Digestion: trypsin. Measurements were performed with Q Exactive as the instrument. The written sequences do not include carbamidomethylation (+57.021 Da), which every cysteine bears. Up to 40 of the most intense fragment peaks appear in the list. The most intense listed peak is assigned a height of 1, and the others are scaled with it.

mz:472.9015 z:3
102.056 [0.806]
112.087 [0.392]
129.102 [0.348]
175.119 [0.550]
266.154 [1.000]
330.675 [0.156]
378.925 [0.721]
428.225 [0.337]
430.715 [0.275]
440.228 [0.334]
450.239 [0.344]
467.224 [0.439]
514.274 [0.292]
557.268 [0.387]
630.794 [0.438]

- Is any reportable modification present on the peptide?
  None.

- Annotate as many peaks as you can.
  imm. E (102.056) | imm. R-NH3 (112.087) | y1 (175.119) | y4++ (266.154) | y5++ (330.675) | b4 (428.225) | y7++ (430.715) | parent-NH3+++ (467.224) | y4-NH3 (514.274) | b5 (557.268) | y11++ (630.794)

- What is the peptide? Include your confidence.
  - RAAEEAEEARER 0.99

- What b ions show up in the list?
  b4 and b5.

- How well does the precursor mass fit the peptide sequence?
  m/z calculated: 472.8990. Resulting error: +5.2 ppm.

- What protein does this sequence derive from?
  Plectin (PLEC, A0A9L0RSR0), residues 2318 to 2329.